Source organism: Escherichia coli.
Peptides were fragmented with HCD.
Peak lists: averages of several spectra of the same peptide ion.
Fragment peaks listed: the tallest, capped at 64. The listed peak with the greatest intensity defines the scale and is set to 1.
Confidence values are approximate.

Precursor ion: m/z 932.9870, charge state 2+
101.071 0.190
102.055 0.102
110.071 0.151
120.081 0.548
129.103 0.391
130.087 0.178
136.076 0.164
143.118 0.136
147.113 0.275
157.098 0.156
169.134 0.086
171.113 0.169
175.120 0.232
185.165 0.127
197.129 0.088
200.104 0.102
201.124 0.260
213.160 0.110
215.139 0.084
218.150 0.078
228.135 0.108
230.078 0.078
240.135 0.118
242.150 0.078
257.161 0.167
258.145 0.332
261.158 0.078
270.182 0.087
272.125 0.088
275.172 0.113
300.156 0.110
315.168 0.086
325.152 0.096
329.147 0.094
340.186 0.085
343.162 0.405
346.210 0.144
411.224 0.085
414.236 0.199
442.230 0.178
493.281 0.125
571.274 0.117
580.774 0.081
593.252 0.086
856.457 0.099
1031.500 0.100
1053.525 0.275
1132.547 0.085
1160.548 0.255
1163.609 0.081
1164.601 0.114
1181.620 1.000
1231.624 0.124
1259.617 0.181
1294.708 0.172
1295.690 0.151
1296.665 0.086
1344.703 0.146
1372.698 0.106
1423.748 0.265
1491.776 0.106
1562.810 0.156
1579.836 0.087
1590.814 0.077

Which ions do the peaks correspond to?
ion	m/z
y10	1181.620
imm(F)	120.081
b4	343.162
y1-H2O	129.103
a3	258.145
y1	147.113
y12	1423.748
b11	1160.548
a5	414.236
imm(Q)	101.071
b12	1259.617
y1-NH3	130.087
b5	442.230
y11	1294.708
int(LG)	171.113
y2-H2O	257.161
y14-NH3	1562.810
int(GV)	157.098
y11 M+1	1295.690
a13	1344.703
y3	346.210
int(LG-CO)	143.118
int(VI-CO)	185.165
y4	493.281
a12	1231.624
b6	571.274
y10-NH3	1164.601
y2	275.172
int(VI)	213.160
b13	1372.698
int(AQ)	200.104
imm(E)	102.055
y7	856.457
b4-H2O	325.152
int(PV)	197.129
int(LGV)	270.182
y14	1579.836
a4	315.168
int(PV-CO)	169.134
a11	1132.547
int(EIP)	340.186
y10-H2O	1163.609
int(IF)	261.158
b15	1590.814

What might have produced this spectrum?
GDLGVEIPVEEVIFAQK + a sodium ion in place of a proton (+21.982 Da) (site open)
Est. probability: 0.99
Runners-up: n/a

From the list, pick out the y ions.
y1, y2, y3, y4, y7, y10, y11, y12 and y14.